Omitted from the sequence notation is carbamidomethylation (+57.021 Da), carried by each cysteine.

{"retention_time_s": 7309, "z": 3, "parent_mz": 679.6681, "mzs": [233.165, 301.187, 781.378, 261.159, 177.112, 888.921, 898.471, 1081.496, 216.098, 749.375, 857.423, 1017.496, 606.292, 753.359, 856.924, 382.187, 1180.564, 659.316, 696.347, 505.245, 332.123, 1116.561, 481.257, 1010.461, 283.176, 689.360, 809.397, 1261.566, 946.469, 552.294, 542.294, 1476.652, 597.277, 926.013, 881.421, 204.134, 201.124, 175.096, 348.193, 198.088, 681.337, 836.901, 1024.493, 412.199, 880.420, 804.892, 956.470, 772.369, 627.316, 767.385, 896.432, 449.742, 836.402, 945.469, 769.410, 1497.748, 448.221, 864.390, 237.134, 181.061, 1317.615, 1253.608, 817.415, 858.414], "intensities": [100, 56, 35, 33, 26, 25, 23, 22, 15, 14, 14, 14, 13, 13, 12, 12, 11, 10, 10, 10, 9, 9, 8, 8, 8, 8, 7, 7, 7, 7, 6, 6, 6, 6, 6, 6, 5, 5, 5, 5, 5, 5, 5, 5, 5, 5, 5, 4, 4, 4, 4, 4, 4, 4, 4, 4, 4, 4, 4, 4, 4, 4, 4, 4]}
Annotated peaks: 204.134 [y(2)]; 301.187 [y(3)]; 448.221 [y(4)]; 505.245 [y(5)]; 606.292 [y(6)]; 753.359 [y(7)]; 881.421 [y(8)]; 1010.461 [y(9)]; 1081.496 [y(10)]; 1180.564 [y(11)]; 1317.615 [y(12)]; 659.316 [y(12)(2+)]; 781.378 [y(14)(2+)]; 888.921 [y(16)(2+)]; 945.469 [y(17)(2+)]; 261.159 [b(2)]; 348.193 [b(3)]; 857.423 [b(7)]; 283.176 [y(3)-18]; 216.098 [y(4)-17(2+)]; 542.294 [y(6)-64]; 689.360 [y(7)-64]; 817.415 [y(8)-64]; 864.390 [y(8)-17]; 1017.496 [y(10)-64]; 1116.561 [y(11)-64]; 627.316 [y(12)-64(2+)]; 1497.748 [y(14)-64]; 749.375 [y(14)-64(2+)]; 772.369 [y(14)-18(2+)]; 836.402 [y(15)-18(2+)]; 836.901 [y(15)-17(2+)]; 856.924 [y(16)-64(2+)]; 233.165 [a(2)]; 201.124 [internal-LS]; 237.134 [internal-HV]; 382.187 [internal-PFH]; 481.257 [internal-PFHV]; 552.294 [internal-PFHVA]; 681.337 [internal-PFHVAE]
Peptide call: FLSQPFHVAEQFTGM(+15.99)PGK [almost certain, 99%]
Modified residues: oxidation on M15
Monoisotopic mass: 2035.9826 Da
Organism: Aquifex aeolicus
Observed mass: 2035.982 Da
Residues whose order the peaks leave open: P5-F6, G17-K18

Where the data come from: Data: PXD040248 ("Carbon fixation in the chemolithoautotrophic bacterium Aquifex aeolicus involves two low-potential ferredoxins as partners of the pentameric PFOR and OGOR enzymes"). Organism of origin: Aquifex aeolicus. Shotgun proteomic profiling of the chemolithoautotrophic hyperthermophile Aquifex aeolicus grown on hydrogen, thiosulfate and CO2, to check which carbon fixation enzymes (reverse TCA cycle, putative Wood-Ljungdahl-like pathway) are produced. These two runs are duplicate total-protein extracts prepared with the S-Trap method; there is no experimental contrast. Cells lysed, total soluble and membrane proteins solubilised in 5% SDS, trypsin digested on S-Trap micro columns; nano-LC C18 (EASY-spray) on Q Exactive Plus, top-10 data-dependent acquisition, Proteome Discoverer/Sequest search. The sample: strain: VF5; material: cells; medium: SME mineral medium with thiosulfate under H2/CO2; time: late exponential phase; extract: total protein extract (5% SDS), S-Trap digestion. Proteins were subjected to digestion with trypsin. Which fragmentation method? HCD.